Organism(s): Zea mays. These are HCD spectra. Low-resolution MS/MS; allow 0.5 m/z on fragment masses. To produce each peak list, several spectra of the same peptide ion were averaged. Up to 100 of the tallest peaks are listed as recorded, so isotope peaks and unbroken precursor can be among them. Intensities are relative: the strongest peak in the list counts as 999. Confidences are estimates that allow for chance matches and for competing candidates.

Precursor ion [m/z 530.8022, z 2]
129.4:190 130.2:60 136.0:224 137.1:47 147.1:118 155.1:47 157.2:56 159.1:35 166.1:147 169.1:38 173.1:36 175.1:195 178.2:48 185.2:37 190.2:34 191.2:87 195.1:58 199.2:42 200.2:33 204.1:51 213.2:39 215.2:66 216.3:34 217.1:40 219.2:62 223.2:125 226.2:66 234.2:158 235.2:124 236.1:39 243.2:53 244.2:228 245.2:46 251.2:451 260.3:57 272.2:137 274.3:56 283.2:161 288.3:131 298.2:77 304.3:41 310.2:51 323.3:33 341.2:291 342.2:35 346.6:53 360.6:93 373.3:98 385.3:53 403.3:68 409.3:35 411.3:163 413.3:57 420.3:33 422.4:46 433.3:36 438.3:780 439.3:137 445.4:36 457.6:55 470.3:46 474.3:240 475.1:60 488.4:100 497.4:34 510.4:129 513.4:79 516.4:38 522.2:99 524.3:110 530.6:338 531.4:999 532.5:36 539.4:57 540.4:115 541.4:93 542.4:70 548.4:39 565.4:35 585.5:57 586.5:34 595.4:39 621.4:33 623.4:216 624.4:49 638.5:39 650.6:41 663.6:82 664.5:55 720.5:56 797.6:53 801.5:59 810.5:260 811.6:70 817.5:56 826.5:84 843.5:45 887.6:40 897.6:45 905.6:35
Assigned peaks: y1 147.1, y2 244.2, y3 341.2, y4 438.3, y6 650.6, y7 810.5, y8^2 474.3, b2 251.2, b3 411.3, b4 524.3, b5 623.4, b6 720.5, b7 817.5, y2-H2O 226.2, y3-H2O 323.3, a2 223.2, a5 595.4, y4 iso1 439.3, b5 iso1 624.4, y7 iso1 811.6
Proposed peptide: LHC(cam)LVPPPK, probability 99%
Elemental formula: C49H81N13O11S
Intensity explained: 35%
Residues the ladder does not order: none